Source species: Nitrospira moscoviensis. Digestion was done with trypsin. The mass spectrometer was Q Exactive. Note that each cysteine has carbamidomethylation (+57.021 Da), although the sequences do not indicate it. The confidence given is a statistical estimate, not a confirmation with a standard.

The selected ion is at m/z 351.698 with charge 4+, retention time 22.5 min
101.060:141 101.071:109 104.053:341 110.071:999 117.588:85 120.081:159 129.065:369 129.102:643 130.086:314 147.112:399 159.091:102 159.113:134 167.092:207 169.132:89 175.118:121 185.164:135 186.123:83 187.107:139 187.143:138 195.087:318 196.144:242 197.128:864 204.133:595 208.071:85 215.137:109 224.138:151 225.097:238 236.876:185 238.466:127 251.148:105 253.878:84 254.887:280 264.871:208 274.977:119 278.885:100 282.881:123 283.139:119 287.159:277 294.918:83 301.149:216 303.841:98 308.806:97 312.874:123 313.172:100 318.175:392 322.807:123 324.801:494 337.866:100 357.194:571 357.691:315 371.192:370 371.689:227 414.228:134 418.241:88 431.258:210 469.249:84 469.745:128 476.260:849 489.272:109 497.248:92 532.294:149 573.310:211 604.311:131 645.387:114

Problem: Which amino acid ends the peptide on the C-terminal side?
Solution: K, that is, lysine.

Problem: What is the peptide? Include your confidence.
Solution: QIVSHGHLTLNGK (prob. 99%)

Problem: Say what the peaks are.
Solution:
a1 101.071
immonium H 110.071
y1-H2O 129.102
y1-NH3 130.086
y1 147.112
y2-H2O 186.123
y2-NH3 187.107
y2 204.133
b2-H2O 224.138
y3-NH3 301.149
y3 318.175
b7-H2O++ 371.192
b7-NH3++ 371.689
y4-NH3 414.228
y4 431.258
y11-NH3++ 573.310
b6-H2O 604.311
y6 645.387

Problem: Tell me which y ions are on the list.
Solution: y1, y2, y3, y4 and y6.

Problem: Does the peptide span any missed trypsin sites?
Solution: None were missed.

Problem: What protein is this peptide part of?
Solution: Small ribosomal subunit protein uS4 (rpsD, A0A0K2G9P3), residues 118 to 130.